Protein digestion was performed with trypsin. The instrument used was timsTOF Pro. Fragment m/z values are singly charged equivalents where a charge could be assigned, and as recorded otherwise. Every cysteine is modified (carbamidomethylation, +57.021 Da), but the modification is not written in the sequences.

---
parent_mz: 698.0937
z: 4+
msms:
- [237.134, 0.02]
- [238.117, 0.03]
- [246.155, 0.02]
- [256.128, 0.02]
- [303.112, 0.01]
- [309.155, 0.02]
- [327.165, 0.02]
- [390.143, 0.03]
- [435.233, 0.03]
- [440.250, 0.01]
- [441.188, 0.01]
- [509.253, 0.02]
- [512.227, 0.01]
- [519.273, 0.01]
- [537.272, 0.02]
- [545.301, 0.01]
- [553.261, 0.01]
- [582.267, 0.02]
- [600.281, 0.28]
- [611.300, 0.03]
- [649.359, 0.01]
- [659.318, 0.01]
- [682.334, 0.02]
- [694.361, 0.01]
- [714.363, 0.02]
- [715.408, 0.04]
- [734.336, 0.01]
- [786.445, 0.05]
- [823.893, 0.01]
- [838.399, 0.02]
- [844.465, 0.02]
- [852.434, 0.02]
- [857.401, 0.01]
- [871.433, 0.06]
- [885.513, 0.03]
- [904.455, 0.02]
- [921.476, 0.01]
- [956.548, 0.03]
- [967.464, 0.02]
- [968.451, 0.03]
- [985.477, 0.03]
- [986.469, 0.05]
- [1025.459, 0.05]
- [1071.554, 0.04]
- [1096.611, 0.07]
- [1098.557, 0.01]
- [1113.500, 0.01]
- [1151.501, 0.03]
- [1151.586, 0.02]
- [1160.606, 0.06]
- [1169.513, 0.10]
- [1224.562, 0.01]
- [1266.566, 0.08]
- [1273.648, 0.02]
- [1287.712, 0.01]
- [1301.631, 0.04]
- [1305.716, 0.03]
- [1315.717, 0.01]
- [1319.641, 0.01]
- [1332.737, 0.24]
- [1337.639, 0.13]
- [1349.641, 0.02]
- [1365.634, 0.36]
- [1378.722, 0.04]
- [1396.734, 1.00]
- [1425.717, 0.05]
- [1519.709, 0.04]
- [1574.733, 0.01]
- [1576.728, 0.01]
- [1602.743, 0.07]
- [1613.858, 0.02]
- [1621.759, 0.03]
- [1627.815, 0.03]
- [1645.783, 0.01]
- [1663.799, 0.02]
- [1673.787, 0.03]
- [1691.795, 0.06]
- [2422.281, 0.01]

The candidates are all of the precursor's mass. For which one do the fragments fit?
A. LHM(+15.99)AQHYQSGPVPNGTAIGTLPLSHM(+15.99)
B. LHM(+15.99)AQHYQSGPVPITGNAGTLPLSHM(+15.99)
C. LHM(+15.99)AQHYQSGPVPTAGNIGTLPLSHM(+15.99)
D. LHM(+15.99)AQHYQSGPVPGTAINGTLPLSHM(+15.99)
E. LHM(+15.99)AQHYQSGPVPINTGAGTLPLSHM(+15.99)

D = LHM(+15.99)AQHYQSGPVPGTAINGTLPLSHM(+15.99). Per candidate, the matched b and y ions number 11 for A, 10 for B, 12 for C, 14 for D and 10 for E.

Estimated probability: 99%
Fragment ions:
1365.634  b12
600.281  y5
1337.639  a12
1169.513  b10
1266.566  b11
1602.743  b15-H2O
1691.795  b16
871.433  y8
1025.459  b8
1519.709  b14
1301.631  b12-CH4SO
968.451  y9-NH3
985.477  y9
390.143  y3
1151.501  b10-H2O
238.117  int. PGT-H2O
435.233  int. PLSH
1673.787  b16-H2O
327.165  int. PGTA
1151.586  y11-H2O
1663.799  a16
967.464  y9-H2O
582.267  y5-H2O
1613.858  y17-CH4SO
256.128  int. PGT
921.476  y9-CH4SO
659.318  b19+++
1098.557  y10
303.112  y2
440.250  int. PGTAI
734.336  b6